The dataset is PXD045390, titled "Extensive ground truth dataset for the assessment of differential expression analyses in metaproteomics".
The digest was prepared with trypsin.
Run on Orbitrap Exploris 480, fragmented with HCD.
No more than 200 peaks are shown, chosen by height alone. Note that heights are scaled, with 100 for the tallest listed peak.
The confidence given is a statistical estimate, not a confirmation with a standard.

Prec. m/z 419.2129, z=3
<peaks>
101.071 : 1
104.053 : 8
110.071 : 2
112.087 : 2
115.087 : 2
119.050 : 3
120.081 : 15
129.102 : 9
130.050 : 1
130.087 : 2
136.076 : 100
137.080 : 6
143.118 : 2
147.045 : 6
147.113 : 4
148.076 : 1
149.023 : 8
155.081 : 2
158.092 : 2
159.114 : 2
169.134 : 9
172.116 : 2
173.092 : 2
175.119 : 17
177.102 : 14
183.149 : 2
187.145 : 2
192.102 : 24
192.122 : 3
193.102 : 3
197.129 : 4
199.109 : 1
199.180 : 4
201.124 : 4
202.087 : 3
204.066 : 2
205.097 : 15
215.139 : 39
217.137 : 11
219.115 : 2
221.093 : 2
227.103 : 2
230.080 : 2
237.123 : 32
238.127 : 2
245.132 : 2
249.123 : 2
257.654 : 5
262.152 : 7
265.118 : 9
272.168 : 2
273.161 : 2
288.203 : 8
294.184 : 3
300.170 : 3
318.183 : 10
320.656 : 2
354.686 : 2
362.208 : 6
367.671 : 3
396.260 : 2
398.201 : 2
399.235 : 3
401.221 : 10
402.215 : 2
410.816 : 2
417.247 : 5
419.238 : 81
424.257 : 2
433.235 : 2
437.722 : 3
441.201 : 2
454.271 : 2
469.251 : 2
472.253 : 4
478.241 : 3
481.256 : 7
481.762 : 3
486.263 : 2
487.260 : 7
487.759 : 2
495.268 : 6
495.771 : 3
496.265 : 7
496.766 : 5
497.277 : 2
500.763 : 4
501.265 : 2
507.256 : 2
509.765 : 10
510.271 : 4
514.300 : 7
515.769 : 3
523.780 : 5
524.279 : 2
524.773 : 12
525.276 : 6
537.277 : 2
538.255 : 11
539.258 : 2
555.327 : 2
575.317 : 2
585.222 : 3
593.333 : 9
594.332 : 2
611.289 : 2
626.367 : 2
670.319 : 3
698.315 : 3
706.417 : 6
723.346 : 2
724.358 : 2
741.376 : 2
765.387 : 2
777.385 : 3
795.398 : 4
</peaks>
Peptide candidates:
1. YTPVSGIPELR, carrying an aluminium ion in place of three protons (+23.958 Da) at an undetermined site - fair, 75%
2. anything else - speculative, 25%
Precursor neutral mass: 1254.617 Da
What each peak is: 136.076: imm. Y, 237.123: a2, 175.119: y1, 538.255: y4, 265.118: b2, 288.203: y2, 496.265: y9++, 487.260: y9-H2O++, 137.080: imm. Y isotope, 496.766: y9++ isotope, 795.398: y7, 777.385: y7-H2O, 158.092: y1-NH3, 238.127: a2 isotope, 487.759: y9-H2O++ isotope, 112.087: imm. R-NH3, 398.201: y7++, 539.258: y4 isotope, 354.686: y6++, 441.201: y3